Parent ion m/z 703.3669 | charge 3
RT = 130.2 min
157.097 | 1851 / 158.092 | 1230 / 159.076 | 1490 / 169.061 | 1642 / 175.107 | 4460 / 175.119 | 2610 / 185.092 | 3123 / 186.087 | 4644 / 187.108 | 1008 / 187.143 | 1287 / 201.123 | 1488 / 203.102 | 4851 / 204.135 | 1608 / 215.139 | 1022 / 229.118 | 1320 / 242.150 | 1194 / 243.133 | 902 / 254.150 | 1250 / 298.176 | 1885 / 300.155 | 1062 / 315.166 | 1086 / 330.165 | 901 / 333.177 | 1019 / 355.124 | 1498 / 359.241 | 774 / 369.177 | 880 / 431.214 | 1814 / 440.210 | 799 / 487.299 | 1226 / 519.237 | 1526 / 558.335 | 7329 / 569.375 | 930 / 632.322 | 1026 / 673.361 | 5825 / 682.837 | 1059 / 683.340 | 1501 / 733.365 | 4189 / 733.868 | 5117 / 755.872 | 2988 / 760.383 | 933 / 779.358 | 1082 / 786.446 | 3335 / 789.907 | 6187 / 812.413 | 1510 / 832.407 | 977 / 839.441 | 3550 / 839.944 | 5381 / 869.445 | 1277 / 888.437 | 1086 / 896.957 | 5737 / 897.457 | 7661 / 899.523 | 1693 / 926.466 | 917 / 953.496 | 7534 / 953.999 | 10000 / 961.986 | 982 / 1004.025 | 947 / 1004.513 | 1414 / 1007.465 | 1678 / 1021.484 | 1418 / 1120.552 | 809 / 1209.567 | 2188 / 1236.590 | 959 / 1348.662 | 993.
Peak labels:
158.092 y1-NH3
175.107 a2
175.119 y1
185.092 b2-H2O
187.143 internal TL-CO
201.123 internal LD-CO
203.102 b2
215.139 internal TL
229.118 internal LD
242.150 internal QL
298.176 b3-H2O
300.155 internal LDA
330.165 internal TLD
359.241 y3
431.214 b4
487.299 y4
558.335 y5
673.361 y6
682.837 y12^2
683.340 y12^2 isotope
733.365 y13^2
733.868 y13^2 isotope
786.446 y7
789.907 y14^2
839.441 y15^2
839.944 y15^2 isotope
888.437 y16-NH3^2
896.957 y16^2
897.457 y16^2 isotope
899.523 y8
953.496 y17^2
953.999 y17^2 isotope
1004.025 y18^2
1209.567 b11
Sequence: TTLDVLTAEQDLLDAQLAR and a sodium ion in place of a proton (+21.982 Da), position not fixed by the fragments
Match probability: 0.90
Protein match: Type I secretion outer membrane protein, TolC family (SPO1240, Q5LU19)
Residues: 388-406
Precursor neutral mass: 2107.079 Da

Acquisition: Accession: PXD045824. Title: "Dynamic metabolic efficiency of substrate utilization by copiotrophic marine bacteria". The study covers Alteromonas macleodii and Ruegeria pomeroyi DSS-3. The sample: strain: DSS-3; material: cells; medium: acetate. Enzyme used for proteolysis: trypsin. The instrument was Orbitrap Fusion.